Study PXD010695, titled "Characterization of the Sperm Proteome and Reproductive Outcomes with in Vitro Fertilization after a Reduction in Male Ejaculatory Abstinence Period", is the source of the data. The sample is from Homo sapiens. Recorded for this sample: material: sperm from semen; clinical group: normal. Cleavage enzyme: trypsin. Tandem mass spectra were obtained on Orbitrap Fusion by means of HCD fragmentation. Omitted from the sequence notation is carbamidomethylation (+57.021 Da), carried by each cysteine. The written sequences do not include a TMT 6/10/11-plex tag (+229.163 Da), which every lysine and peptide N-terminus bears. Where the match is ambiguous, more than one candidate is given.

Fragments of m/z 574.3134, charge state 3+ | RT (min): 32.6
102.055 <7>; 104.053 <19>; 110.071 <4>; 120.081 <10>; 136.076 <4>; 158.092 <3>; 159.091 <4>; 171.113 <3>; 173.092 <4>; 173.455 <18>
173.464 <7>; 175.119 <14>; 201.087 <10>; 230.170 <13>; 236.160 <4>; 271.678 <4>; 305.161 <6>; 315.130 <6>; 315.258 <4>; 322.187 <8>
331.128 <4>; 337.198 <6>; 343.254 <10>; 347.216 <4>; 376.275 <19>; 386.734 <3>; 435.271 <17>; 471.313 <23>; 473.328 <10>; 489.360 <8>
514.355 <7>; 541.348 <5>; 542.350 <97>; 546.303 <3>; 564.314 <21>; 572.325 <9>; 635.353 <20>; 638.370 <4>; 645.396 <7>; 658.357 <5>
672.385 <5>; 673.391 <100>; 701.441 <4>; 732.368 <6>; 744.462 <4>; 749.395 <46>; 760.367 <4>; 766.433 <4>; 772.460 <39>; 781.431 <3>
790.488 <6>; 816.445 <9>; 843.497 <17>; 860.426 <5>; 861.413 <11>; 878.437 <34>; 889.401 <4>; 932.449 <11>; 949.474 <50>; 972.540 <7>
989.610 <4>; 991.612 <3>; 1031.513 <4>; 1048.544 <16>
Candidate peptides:
1. IQAMVAENAELFR (prob. 99%)
PTMs: only the fixed ones | Theoretical neutral mass: 1719.9181 Da | Mass error: +0.2 ppm | Matched intensity: 80% | Bond coverage: 12 of 12 | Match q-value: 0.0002 | Protein match: Dynein axonemal heavy chain 17 (DNAH17, Q9UFH2) | Residues the ladder does not order: none
Ions assigned: 102.06 [imm E], 104.05 [imm M], 120.08 [imm F], 158.09 [y1-17], 171.11 [int. VA], 173.09 [int. AE-28], 175.12 [y1], 201.09 [int. AE], 230.17 [tag ion], 305.16 [y2-17], 315.13 [int. AEN], 315.26 [a1], 322.19 [y2], 343.25 [b1], 435.27 [y3], 471.31 [b2], 514.36 [a3], 542.35 [b3], 546.30 [y4-18], 564.31 [y4], 635.35 [y5], 645.40 [a4], 673.39 [b4], 732.37 [y6-17], 744.46 [a5], 749.40 [y6], 772.46 [b5], 843.50 [b6], 860.43 [y7-18], 861.41 [y7-17], 878.44 [y7], 932.45 [y8-17], 949.47 [y8], 972.54 [b7], 1031.51 [y9-17], 1048.54 [y9]